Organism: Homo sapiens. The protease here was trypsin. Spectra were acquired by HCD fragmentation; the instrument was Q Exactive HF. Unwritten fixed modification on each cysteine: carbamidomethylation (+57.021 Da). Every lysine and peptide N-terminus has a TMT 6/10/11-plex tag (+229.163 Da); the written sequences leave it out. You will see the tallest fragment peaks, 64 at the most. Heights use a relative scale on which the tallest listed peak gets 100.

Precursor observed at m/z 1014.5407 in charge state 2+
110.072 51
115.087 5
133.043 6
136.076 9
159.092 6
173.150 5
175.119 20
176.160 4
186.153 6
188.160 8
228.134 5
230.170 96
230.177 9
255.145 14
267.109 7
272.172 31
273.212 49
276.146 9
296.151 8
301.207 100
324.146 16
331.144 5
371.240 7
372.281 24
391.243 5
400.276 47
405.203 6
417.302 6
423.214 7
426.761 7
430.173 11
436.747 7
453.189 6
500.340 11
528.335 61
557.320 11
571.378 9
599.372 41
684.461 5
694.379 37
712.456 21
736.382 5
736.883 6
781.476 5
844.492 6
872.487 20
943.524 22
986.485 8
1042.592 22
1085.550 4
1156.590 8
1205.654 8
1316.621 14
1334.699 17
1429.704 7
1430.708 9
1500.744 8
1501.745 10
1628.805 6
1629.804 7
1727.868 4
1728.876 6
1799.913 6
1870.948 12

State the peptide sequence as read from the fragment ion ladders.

Precursor m/z = 1014.5407, charge = 2+, neutral mass = 2027.067 Da.

The y series is read from the C-terminus and starts from water plus a proton (19.018):
y1 175.119: +156.101 = R
y2 272.172: +97.053 = P
y3 371.240: +99.068 = V
y4 557.320: +186.080 = W
y5 694.379: +137.059 = H
y7 986.485: +292.106 = maybe E + Y; order not shown
y8 1085.550: +99.065 = V
y9 1156.590: +71.040 = A
y10 1316.621: +160.031 = C(+57.02)
y11 1429.704: +113.083 = L/I
y12 1500.744: +71.040 = A
y13 1628.805: +128.061 = Q
y14 1727.868: +99.063 = V
From the final y ion to the full peptide (MH+): 300.21 = A with the terminal +229.16

b-ion ladder, read starting at the N-terminus, from a single proton (1.007):
b1 301.207: +300.200 = A with the terminal +229.16
b2 400.276: +99.069 = V
b3 528.335: +128.059 = Q
b4 599.372: +71.037 = A
b5 712.456: +113.084 = L/I
b6 872.487: +160.031 = C(+57.02)
b7 943.524: +71.037 = A
b8 1042.592: +99.068 = V
b9 1205.654: +163.062 = Y
b10 1334.699: +129.045 = E

The match is the peptide AVQALCAVYEHWVPR. Its calculated mass is 2027.061 Da. Note that the steps do not separate L from I.

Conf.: 99%
Assignments: immonium H (110.072); immonium C(cam) (133.043); immonium Y (136.076); immonium W (159.092); y1 (175.119); int(VQ) (228.134); cleaved tag (230.170); y2-NH3 (255.145); int(EH) (267.109); y2 (272.172); a1 (273.212); int(HW-CO) (296.151); b1 (301.207); int(HW) (324.146); int(CAV) (331.144); y3 (371.240); a2 (372.281); b2 (400.276); int(HWV) (423.214); int(YEH) (430.173); int(EHW) (453.189); a3 (500.340); b3 (528.335); y4 (557.320); a4 (571.378); b4 (599.372); a5 (684.461); y5 (694.379); b5 (712.456); b11++ (736.382); b11++ 13C (736.883); a6 (844.492); b6 (872.487); b7 (943.524); y7 (986.485); b8 (1042.592); y8 (1085.550); y9 (1156.590); b9 (1205.654); y10 (1316.621); b10 (1334.699); y11 (1429.704); y11 13C (1430.708); y12 (1500.744); y12 13C (1501.745); y13 (1628.805); y13 13C (1629.804); y14 (1727.868); y14 13C (1728.876)